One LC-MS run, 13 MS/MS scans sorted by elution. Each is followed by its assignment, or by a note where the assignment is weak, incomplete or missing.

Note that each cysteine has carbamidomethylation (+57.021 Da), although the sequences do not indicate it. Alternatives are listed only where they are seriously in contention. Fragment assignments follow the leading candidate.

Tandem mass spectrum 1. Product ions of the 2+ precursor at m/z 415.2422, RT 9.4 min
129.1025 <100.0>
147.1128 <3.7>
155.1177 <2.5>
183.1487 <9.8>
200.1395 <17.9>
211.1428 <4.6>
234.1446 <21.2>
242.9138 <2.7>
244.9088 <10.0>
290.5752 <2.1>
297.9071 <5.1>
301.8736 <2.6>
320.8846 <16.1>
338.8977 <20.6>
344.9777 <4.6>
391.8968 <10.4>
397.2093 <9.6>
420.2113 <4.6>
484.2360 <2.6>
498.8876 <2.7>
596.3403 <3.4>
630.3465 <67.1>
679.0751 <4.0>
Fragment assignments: 129.1025 -> y1-18, 630.3465 -> y6, 234.1446 -> y2, 200.1395 -> b2, 397.2093 -> internal PLAD, 420.2113 -> y4, 147.1128 -> y1, 596.3403 -> b6
Suggested sequence: AKPLADSK [80%]; other [20%]

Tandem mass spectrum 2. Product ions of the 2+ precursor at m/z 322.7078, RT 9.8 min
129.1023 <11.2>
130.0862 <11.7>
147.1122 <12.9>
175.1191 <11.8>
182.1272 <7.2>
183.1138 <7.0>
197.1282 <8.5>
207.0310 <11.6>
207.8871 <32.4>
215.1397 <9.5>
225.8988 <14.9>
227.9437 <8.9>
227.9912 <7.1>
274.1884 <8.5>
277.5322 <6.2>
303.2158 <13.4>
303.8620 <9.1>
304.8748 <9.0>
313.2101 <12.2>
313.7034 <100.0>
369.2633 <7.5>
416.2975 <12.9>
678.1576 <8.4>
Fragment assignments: nothing assigned
Suggested sequence: unidentified

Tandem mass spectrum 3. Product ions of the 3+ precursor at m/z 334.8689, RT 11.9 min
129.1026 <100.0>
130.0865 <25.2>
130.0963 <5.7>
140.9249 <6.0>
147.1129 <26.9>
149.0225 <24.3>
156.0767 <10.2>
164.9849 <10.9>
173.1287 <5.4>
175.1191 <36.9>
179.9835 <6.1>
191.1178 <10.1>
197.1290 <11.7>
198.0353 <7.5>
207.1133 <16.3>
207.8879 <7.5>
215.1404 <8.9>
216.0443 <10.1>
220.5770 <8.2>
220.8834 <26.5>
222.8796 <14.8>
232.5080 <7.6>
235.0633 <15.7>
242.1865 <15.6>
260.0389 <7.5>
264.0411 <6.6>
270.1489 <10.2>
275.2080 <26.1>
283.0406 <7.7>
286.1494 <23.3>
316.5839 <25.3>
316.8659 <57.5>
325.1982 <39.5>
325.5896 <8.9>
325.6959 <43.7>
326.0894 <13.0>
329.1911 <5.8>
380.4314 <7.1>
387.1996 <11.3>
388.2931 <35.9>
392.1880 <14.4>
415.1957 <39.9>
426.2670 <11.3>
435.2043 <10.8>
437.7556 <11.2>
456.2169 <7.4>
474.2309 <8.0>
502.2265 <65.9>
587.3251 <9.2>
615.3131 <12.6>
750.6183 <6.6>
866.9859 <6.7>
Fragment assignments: 129.1026 -> y1-18, 502.2265 -> b4, 415.1957 -> b3, 388.2931 -> y3, 147.1129 -> y1, 275.2080 -> y2, 130.0865 -> y1-17, 286.1494 -> b2, 615.3131 -> b5, 387.1996 -> a3, 474.2309 -> a4, 329.1911 -> precursor-17^3
Suggested sequence: REESLLKK [95%]
Calculated monoisotopic mass: 1001.5869 Da | Bonds covered: 6 of 7

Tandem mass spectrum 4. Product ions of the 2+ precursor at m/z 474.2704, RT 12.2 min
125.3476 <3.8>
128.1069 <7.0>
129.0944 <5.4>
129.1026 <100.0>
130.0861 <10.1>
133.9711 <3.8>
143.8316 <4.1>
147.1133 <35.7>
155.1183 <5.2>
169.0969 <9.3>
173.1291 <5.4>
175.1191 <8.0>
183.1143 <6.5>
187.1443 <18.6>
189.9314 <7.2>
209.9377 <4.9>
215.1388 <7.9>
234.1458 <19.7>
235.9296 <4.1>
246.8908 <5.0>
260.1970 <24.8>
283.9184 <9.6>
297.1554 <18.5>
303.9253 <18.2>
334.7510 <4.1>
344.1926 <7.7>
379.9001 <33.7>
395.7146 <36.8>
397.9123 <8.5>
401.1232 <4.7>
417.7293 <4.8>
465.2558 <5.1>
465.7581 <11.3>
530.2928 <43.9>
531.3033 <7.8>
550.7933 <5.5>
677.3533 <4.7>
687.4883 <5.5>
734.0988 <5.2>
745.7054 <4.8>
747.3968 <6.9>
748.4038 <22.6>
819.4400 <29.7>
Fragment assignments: 129.1026 -> y1-18, 530.2928 -> y5, 147.1133 -> y1, 819.4400 -> y8, 748.4038 -> y7, 234.1458 -> y2, 297.1554 -> internal PAQ, 465.7581 -> precursor-17^2, 130.0861 -> y1-17, 344.1926 -> y3-18, 183.1143 -> b2-17
Suggested sequence: KAAFPAQSK [95%]
Calculated monoisotopic mass: 946.5236 Da | Bonds covered: 5 of 8 | Protein's organism: Dictyostelium discoideum

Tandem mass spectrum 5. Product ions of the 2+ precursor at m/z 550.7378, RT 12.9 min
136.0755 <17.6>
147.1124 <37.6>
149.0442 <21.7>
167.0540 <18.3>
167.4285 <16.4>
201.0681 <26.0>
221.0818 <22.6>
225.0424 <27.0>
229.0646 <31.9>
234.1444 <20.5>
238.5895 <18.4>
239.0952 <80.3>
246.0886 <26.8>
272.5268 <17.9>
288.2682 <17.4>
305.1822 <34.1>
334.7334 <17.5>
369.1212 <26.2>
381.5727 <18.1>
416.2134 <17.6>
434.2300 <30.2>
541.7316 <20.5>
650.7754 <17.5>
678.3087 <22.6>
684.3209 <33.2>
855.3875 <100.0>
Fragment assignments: 855.3875 -> y8, 147.1124 -> y1, 305.1822 -> y3, 684.3209 -> y6, 229.0646 -> b2-17, 434.2300 -> y4, 246.0886 -> b2, 234.1444 -> y2, 541.7316 -> precursor-18^2, 416.2134 -> y4-18, 136.0755 -> imm(Y)
Suggested sequence: MNGNSYEASK [95%]
Calculated monoisotopic mass: 1099.4604 Da | Bonds covered: 6 of 9 | Protein's organism: Dictyostelium discoideum

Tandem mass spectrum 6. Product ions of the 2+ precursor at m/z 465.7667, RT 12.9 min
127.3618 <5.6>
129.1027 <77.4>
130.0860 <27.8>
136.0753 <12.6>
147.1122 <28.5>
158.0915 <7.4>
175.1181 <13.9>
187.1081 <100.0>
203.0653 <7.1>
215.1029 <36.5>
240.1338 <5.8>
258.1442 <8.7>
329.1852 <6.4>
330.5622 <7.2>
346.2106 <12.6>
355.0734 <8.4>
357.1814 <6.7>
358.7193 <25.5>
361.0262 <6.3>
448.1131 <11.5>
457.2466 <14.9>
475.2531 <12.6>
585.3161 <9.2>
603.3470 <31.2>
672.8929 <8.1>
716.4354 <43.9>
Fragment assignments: 187.1081 -> a2, 129.1027 -> y1-18, 716.4354 -> y6, 215.1029 -> b2, 603.3470 -> y5, 147.1122 -> y1, 130.0860 -> y1-17, 358.7193 -> y6^2, 457.2466 -> precursor-17^2, 346.2106 -> y3, 475.2531 -> y4, 585.3161 -> b5, 258.1442 -> y2-17, 329.1852 -> y3-17
Suggested sequence: DVIKEAQK [90%]
Calculated monoisotopic mass: 929.5182 Da | Bonds covered: 5 of 7 | Protein's organism: Dictyostelium discoideum

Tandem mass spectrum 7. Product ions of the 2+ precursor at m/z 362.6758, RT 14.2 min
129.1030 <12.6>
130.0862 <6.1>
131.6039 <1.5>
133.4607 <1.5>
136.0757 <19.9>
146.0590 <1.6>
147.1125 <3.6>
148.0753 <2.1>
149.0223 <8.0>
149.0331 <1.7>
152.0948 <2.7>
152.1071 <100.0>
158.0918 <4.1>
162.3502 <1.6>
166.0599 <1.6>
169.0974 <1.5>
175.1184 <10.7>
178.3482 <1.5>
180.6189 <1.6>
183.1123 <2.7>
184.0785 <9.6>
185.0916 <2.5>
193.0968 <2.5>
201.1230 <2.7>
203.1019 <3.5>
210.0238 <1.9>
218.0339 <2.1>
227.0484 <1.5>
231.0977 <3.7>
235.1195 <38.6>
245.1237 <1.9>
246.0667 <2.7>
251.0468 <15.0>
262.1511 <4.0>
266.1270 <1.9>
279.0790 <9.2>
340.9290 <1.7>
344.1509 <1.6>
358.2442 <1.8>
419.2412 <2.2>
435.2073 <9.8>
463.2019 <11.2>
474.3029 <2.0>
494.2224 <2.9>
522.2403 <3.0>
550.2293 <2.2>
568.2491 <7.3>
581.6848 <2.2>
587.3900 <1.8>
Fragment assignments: nothing assigned
Suggested sequence: unidentified

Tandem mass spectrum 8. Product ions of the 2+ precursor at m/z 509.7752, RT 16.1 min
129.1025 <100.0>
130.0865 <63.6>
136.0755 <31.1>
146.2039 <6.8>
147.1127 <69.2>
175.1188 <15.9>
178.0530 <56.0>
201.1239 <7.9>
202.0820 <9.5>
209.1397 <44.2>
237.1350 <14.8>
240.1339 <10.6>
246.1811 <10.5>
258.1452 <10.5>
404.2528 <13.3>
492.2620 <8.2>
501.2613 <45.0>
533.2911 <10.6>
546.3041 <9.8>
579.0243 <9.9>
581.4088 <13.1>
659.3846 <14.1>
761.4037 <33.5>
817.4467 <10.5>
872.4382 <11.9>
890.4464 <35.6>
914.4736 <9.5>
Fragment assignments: 129.1025 -> y1-18, 147.1127 -> y1, 130.0865 -> y1-17, 501.2613 -> precursor-17^2, 890.4464 -> y8, 761.4037 -> y7, 404.2528 -> y4, 872.4382 -> b8, 533.2911 -> y5, 240.1339 -> b2-18, 258.1452 -> b2, 246.1811 -> y2
Suggested sequence: KEDIESAVK [95%]
Calculated monoisotopic mass: 1017.5342 Da | Bonds covered: 6 of 8 | Protein's organism: Dictyostelium discoideum

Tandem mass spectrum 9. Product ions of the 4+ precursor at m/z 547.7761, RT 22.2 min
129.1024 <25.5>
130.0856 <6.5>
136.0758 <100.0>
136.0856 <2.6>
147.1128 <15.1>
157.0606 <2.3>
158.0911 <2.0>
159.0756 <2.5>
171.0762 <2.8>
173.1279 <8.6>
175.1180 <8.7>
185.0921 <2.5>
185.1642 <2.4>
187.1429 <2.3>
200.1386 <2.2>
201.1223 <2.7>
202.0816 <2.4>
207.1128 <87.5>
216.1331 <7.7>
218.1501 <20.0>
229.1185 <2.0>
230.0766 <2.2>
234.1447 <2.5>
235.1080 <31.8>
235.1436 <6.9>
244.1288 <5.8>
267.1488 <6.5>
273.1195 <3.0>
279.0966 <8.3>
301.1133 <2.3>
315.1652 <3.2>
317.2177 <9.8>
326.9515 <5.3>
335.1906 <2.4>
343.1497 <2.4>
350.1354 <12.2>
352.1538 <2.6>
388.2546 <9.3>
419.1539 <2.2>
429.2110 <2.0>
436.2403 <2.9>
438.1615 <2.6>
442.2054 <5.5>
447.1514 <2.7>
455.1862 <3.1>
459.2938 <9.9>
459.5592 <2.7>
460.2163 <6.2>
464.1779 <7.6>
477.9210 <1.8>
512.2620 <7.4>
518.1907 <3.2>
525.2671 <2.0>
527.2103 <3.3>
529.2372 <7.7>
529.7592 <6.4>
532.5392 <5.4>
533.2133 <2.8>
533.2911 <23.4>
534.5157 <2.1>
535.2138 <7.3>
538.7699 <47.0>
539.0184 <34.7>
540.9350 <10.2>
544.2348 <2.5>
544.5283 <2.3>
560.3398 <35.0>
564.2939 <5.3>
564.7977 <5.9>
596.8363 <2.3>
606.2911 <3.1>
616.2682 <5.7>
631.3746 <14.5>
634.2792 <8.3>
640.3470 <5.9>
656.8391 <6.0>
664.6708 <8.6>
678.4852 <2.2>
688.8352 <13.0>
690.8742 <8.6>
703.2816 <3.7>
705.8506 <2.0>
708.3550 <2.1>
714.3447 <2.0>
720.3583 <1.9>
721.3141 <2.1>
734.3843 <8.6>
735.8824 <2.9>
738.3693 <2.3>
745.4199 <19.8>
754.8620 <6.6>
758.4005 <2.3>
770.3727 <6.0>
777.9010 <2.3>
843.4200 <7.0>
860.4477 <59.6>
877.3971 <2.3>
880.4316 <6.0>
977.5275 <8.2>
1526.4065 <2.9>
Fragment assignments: nothing assigned
Suggested sequence: no confident match

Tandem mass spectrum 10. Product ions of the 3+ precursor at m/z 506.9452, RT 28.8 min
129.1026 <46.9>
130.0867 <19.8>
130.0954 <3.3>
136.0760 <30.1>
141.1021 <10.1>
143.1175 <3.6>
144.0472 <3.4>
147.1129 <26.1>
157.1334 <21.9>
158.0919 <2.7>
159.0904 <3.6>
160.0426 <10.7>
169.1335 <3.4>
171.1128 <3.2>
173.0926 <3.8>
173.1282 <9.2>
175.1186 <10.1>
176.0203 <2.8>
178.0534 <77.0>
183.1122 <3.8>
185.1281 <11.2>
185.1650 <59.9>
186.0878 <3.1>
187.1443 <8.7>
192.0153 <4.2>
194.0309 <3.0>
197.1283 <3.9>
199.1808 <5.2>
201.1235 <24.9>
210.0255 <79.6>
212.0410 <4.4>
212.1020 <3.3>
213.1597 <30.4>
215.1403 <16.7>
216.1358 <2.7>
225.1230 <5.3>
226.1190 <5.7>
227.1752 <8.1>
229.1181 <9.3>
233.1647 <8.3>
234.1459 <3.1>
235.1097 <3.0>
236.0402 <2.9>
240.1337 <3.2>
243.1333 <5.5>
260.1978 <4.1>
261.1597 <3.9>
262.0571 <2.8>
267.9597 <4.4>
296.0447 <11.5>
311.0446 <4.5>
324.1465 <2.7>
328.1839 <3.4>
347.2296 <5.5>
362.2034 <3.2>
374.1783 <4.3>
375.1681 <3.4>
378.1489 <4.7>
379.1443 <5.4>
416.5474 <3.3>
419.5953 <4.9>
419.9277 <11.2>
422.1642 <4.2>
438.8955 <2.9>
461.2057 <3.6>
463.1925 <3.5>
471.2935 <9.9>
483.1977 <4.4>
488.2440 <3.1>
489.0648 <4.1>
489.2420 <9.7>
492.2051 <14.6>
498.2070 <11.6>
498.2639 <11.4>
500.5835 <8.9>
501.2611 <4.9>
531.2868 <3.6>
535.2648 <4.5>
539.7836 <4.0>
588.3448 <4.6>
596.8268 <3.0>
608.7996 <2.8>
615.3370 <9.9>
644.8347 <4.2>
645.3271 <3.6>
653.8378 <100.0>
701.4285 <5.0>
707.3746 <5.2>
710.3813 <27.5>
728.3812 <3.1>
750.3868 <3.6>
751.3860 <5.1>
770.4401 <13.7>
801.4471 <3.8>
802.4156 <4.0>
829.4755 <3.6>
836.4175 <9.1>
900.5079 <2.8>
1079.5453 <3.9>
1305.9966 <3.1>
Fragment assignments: 653.8378 -> y11^2, 185.1650 -> a2, 129.1026 -> y1-18, 213.1597 -> b2, 710.3813 -> y12^2, 147.1129 -> y1, 130.0867 -> y1-17, 215.1403 -> y4-17^2, 836.4175 -> y7, 347.2296 -> y3, 707.3746 -> y6, 644.8347 -> y11-18^2, 260.1978 -> y2, 539.7836 -> y9^2, 645.3271 -> y11-17^2, 328.1839 -> b3
Suggested sequence: VLDINKETCVSIK [98%]
Calculated monoisotopic mass: 1517.8123 Da | Bonds covered: 9 of 12 | Protein's organism: Dictyostelium discoideum

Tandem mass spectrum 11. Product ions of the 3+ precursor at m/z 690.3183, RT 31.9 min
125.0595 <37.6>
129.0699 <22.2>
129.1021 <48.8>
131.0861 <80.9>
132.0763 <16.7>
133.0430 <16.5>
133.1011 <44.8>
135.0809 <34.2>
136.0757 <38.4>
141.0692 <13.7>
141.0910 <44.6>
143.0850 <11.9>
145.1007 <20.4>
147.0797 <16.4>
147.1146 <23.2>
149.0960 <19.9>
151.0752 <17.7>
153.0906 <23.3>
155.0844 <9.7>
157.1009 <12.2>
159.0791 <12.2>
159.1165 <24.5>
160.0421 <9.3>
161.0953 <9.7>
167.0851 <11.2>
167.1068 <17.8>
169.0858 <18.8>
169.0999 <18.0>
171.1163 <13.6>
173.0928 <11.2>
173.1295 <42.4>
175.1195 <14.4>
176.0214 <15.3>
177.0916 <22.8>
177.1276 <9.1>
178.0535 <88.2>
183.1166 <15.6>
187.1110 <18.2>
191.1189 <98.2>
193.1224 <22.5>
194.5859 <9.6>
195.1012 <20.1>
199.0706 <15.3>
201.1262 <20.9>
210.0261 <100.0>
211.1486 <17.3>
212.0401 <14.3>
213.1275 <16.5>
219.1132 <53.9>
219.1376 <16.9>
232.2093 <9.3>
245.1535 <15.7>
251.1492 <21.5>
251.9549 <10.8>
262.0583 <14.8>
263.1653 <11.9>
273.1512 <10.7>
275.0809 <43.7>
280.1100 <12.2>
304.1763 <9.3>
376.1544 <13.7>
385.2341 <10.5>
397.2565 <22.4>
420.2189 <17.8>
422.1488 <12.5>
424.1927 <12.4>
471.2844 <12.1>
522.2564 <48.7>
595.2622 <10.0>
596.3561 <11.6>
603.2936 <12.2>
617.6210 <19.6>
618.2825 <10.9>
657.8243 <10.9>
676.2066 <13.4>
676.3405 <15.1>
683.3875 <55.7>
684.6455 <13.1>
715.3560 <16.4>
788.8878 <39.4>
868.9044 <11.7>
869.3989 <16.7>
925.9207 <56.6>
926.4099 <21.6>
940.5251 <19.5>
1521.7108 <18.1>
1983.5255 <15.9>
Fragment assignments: 191.1189 -> a2, 925.9207 -> y17^2, 683.3875 -> y6, 219.1132 -> b2, 129.1021 -> y1-18, 788.8878 -> y15^2, 147.1146 -> y1, 397.2565 -> y3, 617.6210 -> y17^3, 940.5251 -> y9, 869.3989 -> y16^2 iso1, 133.0430 -> imm(C(cam)), 715.3560 -> y14^2, 684.6455 -> precursor-17^3, 422.1488 -> internal FNC, 424.1927 -> internal SAQH, 263.1653 -> y4^2, 868.9044 -> y16^2, 596.3561 -> y5, 657.8243 -> y13^2
Suggested sequence: AFNCFDTDGTGSISAQHLK [99%]
Calculated monoisotopic mass: 2067.9320 Da | Bonds covered: 11 of 18 | Protein's organism: Dictyostelium discoideum

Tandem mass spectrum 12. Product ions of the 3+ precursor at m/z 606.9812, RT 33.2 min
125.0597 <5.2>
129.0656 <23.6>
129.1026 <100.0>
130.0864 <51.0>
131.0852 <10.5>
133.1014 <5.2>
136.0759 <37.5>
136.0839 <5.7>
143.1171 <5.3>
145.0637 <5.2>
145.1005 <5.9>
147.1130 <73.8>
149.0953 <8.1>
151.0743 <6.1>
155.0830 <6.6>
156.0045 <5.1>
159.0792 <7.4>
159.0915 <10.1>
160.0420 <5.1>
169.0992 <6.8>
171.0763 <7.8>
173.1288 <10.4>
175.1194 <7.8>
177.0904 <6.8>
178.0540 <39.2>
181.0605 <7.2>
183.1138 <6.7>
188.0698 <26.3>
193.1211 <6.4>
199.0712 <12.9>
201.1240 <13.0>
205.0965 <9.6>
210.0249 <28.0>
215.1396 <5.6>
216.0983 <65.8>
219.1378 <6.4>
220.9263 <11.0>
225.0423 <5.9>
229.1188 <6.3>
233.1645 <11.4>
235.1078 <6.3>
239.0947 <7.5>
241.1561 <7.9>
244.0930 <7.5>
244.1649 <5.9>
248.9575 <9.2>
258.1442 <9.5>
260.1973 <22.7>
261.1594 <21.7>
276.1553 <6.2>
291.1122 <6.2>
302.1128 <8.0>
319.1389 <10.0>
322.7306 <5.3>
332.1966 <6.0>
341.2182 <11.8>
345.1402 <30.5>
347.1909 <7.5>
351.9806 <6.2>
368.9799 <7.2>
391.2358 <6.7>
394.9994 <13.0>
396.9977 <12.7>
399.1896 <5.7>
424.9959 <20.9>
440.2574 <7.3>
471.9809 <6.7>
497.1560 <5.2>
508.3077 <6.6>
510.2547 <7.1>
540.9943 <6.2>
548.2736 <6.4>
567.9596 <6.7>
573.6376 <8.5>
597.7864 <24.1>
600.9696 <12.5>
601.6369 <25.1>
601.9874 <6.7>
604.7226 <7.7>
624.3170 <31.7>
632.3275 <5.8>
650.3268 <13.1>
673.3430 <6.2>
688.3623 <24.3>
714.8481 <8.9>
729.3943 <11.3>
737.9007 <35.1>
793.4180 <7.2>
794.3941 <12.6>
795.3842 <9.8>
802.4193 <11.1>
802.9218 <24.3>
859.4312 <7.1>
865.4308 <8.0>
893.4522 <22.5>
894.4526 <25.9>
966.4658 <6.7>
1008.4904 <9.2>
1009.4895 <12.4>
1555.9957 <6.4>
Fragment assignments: 129.1026 -> y1-18, 147.1130 -> y1, 216.0983 -> b2, 130.0864 -> y1-17, 737.9007 -> y12^2, 624.3170 -> y10^2, 345.1402 -> b3, 688.3623 -> y11^2, 260.1973 -> y2, 650.3268 -> b11^2, 199.0712 -> b2-17, 600.9696 -> precursor-18^3, 729.3943 -> y12-17^2, 802.4193 -> y13^2, 714.8481 -> b12^2, 793.4180 -> y13-18^2, 859.4312 -> y14^2, 510.2547 -> y8^2, 391.2358 -> y3
Suggested sequence: TNEVKIDRDVEEMLK [99%]
Calculated monoisotopic mass: 1817.9193 Da | Bonds covered: 10 of 14 | Protein's organism: Dictyostelium discoideum

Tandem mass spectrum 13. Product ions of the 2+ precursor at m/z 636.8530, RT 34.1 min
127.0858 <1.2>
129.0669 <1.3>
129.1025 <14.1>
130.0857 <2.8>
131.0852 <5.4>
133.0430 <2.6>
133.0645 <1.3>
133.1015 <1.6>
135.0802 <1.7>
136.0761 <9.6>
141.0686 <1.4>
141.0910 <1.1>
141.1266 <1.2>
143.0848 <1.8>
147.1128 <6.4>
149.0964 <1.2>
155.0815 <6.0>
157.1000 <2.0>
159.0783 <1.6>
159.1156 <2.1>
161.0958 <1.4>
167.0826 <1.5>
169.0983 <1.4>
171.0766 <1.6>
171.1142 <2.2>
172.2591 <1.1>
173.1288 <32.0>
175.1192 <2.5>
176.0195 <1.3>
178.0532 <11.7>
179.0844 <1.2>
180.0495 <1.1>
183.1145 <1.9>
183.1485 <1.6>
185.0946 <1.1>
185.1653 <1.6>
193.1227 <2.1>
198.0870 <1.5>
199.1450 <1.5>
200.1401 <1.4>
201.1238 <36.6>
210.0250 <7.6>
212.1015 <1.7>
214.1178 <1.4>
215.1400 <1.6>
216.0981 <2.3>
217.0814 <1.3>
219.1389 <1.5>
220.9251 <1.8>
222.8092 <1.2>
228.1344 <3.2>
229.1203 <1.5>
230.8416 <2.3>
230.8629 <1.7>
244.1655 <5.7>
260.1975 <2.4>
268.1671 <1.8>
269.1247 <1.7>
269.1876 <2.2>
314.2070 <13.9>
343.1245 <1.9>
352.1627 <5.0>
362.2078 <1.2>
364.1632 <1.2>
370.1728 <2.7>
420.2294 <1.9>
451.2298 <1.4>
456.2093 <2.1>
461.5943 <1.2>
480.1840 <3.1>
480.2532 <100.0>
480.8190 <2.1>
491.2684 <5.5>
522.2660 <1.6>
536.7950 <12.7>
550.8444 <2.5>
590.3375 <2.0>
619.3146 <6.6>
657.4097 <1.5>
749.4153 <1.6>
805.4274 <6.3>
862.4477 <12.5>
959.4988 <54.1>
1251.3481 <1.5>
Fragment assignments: 480.2532 -> y10^2, 959.4988 -> y10, 201.1238 -> b2, 173.1288 -> a2, 129.1025 -> y1-18, 314.2070 -> b3, 536.7950 -> y11^2, 862.4477 -> y9, 147.1128 -> y1, 805.4274 -> y8, 155.0815 -> internal PG, 491.2684 -> y4, 130.0857 -> y1-17, 370.1728 -> internal PGGGT, 133.0430 -> imm(C(cam)), 260.1975 -> y2, 216.0981 -> internal GGT, 171.1142 -> internal VA, 590.3375 -> y5, 420.2294 -> y3, 183.1145 -> b2-18, 268.1671 -> internal IPG, 269.1247 -> internal PGGG, 212.1015 -> internal PGG, 159.0783 -> internal GT, 198.0870 -> internal GGT-18, 127.0858 -> internal PG-28
Suggested sequence: SIIPGGGTVACLK [99%]
Calculated monoisotopic mass: 1271.6908 Da | Bonds covered: 9 of 12 | Protein's organism: Dictyostelium discoideum

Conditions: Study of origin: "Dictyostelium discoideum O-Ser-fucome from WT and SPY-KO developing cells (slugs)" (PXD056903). Sample species: Dictyostelium discoideum. Conditions of this sample: strain: AX3; genotype: wild type; treatment: immunoprecipitation with anti-O-Ser-fucose antibody; extract: anti-FOS immunoprecipitate. Cleaved with trypsin. Spectra were recorded on Q Exactive Plus using HCD fragmentation.